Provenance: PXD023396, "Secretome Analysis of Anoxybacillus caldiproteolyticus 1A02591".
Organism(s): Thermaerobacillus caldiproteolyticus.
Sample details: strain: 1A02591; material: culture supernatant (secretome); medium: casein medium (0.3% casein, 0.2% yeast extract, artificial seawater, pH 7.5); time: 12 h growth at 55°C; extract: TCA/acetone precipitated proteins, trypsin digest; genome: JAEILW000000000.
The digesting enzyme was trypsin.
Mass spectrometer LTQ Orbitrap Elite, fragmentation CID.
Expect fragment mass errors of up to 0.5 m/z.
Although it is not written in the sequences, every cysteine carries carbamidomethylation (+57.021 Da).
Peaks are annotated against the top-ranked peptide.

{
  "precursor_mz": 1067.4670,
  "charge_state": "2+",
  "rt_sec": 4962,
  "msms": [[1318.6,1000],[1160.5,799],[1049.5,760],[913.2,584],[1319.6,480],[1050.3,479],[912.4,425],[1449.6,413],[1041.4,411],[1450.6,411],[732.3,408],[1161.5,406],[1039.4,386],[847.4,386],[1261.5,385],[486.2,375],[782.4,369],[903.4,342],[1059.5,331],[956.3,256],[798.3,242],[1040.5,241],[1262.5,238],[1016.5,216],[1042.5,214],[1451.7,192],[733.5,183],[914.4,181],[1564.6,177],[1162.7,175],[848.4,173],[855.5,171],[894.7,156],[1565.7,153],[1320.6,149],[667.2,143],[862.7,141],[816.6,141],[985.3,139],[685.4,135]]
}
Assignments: 486.2 -> y4 | 732.3 -> y6 | 847.4 -> y7 | 1059.5 -> y9 | 1160.5 -> y10 | 1261.5 -> y11 | 1318.6 -> y12 | 1449.6 -> y13 | 1564.6 -> y14 | 912.4 -> y17 2+ | 667.2 -> b6-H2O | 798.3 -> b7-H2O | 956.3 -> b9-H2O | 733.5 -> y6 13C | 848.4 -> y7 13C | 1161.5 -> y10 13C | 1262.5 -> y11 13C | 1319.6 -> y12 13C | 1450.6 -> y13 13C | 1565.7 -> y14 13C
Candidate: FYTGTDMGTTPDDFVHAMK
Est. probability: 99%
Not ruled out: n/a
Monoisotopic mass: 2132.9183 Da; Bonds covered: 10 of 18; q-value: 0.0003; Protein: Phenylalanine dehydrogenase (HNR31_001958, A0A7W0BZ31); Stretches of unproven order: F1-Y2, T3-T5, P11-D12, F14-V15, H16-K19